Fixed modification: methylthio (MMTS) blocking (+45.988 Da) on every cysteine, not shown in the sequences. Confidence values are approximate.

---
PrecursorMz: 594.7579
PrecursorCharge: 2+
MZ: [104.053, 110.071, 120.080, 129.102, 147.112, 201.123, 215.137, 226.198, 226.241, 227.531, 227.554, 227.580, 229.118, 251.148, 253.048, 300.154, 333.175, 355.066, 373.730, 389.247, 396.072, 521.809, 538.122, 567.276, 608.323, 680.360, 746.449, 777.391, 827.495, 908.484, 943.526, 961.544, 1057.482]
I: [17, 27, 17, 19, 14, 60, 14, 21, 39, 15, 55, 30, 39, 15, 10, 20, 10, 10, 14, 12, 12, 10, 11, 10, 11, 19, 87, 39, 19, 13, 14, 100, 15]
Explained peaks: 147.112 y1 +K, 333.175 y3 +GE, 567.276 y5 +YA, 680.360 y6 +I, 908.484 y8 +DI, 1057.482 y9 +C, 396.072 b3 +MCD, 129.102 y1-H2O, 253.048 a2, 104.053 imm. M
ID: MCDIIYAGEK
Confidence in the match: fairly high, 90%
Could also be: none
Elemental formula: C50H81N11O16S3; Measured neutral mass: 1187.501 Da; Termini: one end was not made by the enzyme

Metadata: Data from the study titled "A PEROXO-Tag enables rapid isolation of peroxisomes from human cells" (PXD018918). Species sampled: Homo sapiens. Sample conditions: strain: HEK293T; material: whole-cell lysate; extract: none (whole-cell digest); pool: Control-PEROXO and HA-PEROXO cells combined, high pH fractionated. For digestion, trypsin was used. Instrument: Q Exactive HF-X.